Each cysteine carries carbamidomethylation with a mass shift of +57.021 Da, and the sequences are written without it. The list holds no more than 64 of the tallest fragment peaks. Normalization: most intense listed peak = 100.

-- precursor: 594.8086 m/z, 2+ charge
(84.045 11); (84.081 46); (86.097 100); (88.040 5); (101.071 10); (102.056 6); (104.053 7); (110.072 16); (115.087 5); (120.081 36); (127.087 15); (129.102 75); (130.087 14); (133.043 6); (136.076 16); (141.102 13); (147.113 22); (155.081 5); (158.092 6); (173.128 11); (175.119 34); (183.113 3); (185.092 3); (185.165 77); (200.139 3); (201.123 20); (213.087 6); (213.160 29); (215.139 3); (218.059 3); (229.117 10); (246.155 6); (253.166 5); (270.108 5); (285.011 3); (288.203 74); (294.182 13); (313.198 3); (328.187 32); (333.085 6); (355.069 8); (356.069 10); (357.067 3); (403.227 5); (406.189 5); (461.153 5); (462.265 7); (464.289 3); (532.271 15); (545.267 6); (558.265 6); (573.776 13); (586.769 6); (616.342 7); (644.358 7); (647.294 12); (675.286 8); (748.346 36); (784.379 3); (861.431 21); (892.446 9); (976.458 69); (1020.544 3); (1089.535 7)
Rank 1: VLDITDEDIR (99%)
Calculated mass: 1187.6034 Da | Error: -0.6 ppm | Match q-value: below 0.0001 | Measured neutral mass: 1187.603 Da | Residues whose order the peaks leave open: none
Fragment ions: 175.119 [y1], 288.203 [y2], 403.227 [y3], 532.271 [y4], 647.294 [y5], 748.346 [y6], 861.431 [y7], 976.458 [y8], 1089.535 [y9], 213.160 [b2], 328.187 [b3], 158.092 [y1-NH3], 185.165 [a2], 201.123 [int LD-CO], 215.139 [int IT], 229.117 [int LD], 461.153 [int TDED], 84.045 [immonium E-H2O], 86.097 [immonium L/I], 88.040 [immonium D], 102.056 [immonium E]

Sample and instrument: Biological source: Dreissena polymorpha. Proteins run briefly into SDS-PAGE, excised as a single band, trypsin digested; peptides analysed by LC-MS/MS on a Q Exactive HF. Peptides were generated by digestion with trypsin.